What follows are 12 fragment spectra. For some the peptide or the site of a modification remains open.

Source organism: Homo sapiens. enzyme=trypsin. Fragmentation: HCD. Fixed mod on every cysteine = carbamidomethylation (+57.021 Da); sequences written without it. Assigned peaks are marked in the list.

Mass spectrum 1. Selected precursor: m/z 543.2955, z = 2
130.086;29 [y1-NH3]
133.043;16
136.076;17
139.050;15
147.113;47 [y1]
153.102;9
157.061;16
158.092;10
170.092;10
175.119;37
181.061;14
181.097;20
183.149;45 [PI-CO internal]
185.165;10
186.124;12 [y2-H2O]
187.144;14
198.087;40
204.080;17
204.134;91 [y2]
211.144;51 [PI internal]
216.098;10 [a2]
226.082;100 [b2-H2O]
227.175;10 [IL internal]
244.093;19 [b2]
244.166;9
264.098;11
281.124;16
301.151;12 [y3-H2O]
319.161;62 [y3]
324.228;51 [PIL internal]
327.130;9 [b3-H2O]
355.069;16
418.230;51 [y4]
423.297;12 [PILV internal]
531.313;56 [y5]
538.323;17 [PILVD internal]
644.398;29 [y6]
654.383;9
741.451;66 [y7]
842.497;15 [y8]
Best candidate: (ac)-SNTPILVDGK
P(correct): 99%
Molecular formula: C47H80N12O17
Backbone bonds with an ion: 8 of 9
From protein: Glucose-6-phosphate isomerase (GPI, P06744)
Observed mass: 1084.576 Da
Order not fixed by the main ion series: S1-N2

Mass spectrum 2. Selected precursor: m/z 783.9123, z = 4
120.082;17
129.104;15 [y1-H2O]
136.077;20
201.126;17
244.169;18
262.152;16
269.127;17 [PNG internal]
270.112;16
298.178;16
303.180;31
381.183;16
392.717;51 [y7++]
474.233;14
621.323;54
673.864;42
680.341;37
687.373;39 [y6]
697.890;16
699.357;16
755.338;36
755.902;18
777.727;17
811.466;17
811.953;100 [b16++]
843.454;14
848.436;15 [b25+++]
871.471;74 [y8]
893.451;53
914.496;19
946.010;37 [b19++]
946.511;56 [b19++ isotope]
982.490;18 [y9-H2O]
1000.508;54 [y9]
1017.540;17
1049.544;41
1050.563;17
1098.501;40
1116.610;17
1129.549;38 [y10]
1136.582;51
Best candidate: GKVDGKQEPVSN(deam)GVILPNGLEESPPNELSK
P(correct): 45%
Also possible: GKVDGKQEPVSNGVILPN(deam)GLEESPPNELSK (10%)
Same sequence; the site is what is uncertain.
Observed mass: 3131.620 Da

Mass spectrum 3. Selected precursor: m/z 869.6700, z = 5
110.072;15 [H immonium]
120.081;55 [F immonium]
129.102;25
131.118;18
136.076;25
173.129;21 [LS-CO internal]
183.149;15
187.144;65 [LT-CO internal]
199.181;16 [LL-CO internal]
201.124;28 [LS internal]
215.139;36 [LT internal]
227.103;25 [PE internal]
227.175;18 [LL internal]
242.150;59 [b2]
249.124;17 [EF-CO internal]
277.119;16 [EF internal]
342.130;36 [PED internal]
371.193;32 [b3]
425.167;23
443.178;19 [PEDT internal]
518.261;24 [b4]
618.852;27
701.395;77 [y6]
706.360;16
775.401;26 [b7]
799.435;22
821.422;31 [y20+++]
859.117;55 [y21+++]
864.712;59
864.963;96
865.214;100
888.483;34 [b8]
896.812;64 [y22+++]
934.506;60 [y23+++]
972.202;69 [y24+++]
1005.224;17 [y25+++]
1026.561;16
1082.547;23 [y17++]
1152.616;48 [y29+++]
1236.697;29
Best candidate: IQEFLSGLPEDTVLLLLNAIHFQGFWRNKFDPSLTQR selected as M+1
P(correct): 85%
Molecular formula: C202H308N52O55
Backbone bonds with an ion: 13 of 36
From protein: Alpha-2-antiplasmin (SERPINF2, P08697)
Observed mass: 4343.314 Da (M+1 peak)
Order not fixed by the main ion series: I1-Q2, L5-G7, P9-T12, N18-I20, H21-D31, P32-R37

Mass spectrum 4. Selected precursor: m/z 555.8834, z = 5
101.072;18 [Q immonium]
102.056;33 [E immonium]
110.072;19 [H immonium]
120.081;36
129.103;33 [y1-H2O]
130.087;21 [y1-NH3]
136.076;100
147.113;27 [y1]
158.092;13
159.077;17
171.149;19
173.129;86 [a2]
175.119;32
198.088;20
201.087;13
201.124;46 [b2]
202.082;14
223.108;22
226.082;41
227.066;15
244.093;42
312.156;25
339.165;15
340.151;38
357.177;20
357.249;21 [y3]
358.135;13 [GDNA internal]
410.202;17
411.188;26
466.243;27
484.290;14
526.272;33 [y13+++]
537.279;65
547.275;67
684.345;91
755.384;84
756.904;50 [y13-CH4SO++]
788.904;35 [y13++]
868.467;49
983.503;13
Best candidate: SLLSNVEGDNAVPM(ox)QHNNRPTQPLK
P(correct): 60%
Observed mass: 2774.381 Da

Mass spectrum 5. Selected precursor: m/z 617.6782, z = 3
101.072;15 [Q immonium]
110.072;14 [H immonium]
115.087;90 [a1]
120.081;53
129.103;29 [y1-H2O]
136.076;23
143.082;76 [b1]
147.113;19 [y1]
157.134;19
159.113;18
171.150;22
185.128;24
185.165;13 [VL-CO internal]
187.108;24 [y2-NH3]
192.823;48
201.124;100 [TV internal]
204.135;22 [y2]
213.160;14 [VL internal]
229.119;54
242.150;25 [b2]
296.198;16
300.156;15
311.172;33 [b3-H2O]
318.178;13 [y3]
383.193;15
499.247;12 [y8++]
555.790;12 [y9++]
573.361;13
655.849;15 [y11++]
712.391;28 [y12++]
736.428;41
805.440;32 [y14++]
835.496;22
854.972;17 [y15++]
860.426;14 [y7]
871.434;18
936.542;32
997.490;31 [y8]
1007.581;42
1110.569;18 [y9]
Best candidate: (carb)-VVSVLTVLHQDWLNGK
P(correct): 99%
Molecular formula: C84H135N23O24
Backbone bonds with an ion: 10 of 15
Observed mass: 1850.013 Da
Order not fixed by the main ion series: S3-V4, T6-V7, Q10-L13

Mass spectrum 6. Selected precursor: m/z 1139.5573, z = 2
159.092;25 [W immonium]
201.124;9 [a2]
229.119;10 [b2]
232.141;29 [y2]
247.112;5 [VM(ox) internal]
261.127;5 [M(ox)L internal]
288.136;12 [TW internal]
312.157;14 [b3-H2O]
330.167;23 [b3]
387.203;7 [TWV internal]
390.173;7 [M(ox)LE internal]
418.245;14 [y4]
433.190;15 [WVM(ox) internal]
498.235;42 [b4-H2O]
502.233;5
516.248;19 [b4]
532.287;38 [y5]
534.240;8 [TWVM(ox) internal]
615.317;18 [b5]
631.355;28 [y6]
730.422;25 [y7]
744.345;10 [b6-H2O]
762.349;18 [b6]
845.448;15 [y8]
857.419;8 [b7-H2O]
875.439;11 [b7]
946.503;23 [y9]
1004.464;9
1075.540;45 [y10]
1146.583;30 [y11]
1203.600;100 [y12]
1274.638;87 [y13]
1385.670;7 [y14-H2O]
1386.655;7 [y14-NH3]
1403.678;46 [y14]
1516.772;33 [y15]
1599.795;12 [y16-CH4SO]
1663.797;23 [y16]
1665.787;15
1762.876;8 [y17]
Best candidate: DITWVM(ox)LEAGAETDVVNSVGR
P(correct): 99%
Molecular formula: C97H156N26O35S
Backbone bonds with an ion: 17 of 20
From protein: Ankyrin repeat and MYND domain-containing protein 2 (ANKMY2, Q8IV38)
Observed mass: 2277.100 Da
Order not fixed by the main ion series: D1-I2, S18-V19, G20-R21

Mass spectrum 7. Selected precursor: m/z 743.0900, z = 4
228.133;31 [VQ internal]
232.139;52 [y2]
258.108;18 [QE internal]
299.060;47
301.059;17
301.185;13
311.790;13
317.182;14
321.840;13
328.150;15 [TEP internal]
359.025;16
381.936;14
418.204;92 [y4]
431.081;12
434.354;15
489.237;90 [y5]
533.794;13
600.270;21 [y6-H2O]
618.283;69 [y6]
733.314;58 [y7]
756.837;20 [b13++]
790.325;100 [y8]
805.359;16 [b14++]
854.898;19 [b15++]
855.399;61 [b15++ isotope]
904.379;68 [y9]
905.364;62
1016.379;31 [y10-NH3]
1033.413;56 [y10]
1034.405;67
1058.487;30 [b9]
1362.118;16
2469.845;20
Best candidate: FPDREENAVHSTEPVVQENGDEAGEGR selected as M+1
P(correct): 90%
Molecular formula: C122H186N38O49
Backbone bonds with an ion: 12 of 26
From protein: Vigilin (HDLBP, Q00341)
Observed mass: 2968.331 Da (M+1 peak)
Order not fixed by the main ion series: F1-V9, H10-E13, V16-Q17, G24-E25, G26-R27

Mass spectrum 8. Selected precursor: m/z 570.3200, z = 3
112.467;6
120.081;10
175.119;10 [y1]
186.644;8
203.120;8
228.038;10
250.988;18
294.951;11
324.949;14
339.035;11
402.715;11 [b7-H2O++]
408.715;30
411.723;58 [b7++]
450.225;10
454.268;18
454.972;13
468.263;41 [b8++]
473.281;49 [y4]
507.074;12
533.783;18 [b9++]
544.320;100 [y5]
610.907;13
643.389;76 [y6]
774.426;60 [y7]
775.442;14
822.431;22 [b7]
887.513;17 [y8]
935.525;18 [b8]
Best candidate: HRLGWTALMVAAINR
P(correct): 90%
Molecular formula: C76H125N25O18S
Backbone bonds with an ion: 6 of 14
From protein: Mitochondrial disaggregase (CLPB, Q9H078)
Observed mass: 1707.938 Da
Order not fixed by the main ion series: H1-A7, A12-N14

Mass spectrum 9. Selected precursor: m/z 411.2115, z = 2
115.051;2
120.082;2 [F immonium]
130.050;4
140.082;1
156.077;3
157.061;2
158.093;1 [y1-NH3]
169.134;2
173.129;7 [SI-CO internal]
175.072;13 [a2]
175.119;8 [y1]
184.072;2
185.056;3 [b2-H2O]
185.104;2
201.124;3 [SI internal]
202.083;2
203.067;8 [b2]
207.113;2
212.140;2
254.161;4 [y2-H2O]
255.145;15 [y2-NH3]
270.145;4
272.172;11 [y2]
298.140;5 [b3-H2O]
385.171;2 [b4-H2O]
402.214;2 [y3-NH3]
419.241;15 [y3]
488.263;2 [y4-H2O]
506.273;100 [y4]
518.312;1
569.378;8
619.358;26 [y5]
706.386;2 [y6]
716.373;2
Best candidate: N(deam)SISFPR
P(correct): 99%
Molecular formula: C36H56N10O12
Backbone bonds with an ion: 6 of 6
From protein: P2X purinoceptor 1 (P2RX1, P51575)
Observed mass: 820.408 Da
Order not fixed by the main ion series: none

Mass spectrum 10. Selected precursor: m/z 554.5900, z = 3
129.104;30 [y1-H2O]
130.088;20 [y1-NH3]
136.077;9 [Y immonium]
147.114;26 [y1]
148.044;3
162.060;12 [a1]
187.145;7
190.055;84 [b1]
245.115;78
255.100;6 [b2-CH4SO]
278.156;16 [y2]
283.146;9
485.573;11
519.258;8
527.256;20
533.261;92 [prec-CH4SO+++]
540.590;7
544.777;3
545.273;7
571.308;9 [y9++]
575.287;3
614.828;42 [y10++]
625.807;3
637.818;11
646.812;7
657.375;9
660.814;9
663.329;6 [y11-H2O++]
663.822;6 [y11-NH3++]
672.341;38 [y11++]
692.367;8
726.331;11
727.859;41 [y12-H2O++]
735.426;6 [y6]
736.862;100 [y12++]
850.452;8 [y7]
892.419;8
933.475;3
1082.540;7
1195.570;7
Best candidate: (ac)-M(ox)EDSYKDRTSLMK
P(correct): 90%
Molecular formula: C68H112N18O26S2
Backbone bonds with an ion: 8 of 12
From protein: Synaptic vesicle glycoprotein 2C (SV2C, Q496J9)
Observed mass: 1660.748 Da
Order not fixed by the main ion series: Y5-K6, R8-L11

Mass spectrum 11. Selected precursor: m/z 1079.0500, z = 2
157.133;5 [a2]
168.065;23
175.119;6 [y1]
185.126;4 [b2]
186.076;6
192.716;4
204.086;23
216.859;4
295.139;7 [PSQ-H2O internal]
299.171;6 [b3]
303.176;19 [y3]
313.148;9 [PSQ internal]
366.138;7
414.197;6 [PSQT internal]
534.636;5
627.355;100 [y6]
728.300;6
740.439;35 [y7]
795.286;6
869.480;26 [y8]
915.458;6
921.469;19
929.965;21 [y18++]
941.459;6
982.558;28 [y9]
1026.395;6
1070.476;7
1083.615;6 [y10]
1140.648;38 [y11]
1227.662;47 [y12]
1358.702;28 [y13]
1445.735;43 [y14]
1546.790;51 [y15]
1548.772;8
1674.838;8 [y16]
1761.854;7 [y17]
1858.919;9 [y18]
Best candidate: ALNPSQTSMSGTLELPNIGAR
P(correct): 99%
Molecular formula: C90H153N27O32S
Backbone bonds with an ion: 16 of 20
From protein: Sialic acid-binding Ig-like lectin 14 (SIGLEC14, Q08ET2)
Observed mass: 2156.085 Da
Order not fixed by the main ion series: A1-L2, P16-I18, G19-A20

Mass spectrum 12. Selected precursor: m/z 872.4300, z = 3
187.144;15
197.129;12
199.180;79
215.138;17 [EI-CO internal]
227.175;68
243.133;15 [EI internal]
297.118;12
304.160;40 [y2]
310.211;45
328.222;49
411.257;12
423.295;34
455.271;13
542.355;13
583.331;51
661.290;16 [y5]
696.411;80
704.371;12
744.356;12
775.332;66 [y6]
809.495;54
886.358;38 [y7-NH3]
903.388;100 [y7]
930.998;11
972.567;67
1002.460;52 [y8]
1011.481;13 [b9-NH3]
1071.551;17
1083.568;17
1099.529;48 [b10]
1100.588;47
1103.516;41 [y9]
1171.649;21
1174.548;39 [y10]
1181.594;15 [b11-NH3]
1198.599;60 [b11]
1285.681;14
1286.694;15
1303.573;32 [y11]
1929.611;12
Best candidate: QTDDLRGEIAVLEATVQNNQDER selected as M+1
P(correct): 90%
Molecular formula: C106H176N34O43
Backbone bonds with an ion: 10 of 22
From protein: Early endosome antigen 1 (EEA1, Q15075)
Observed mass: 2614.268 Da (M+1 peak)
Order not fixed by the main ion series: Q1-A10, N19-D21, E22-R23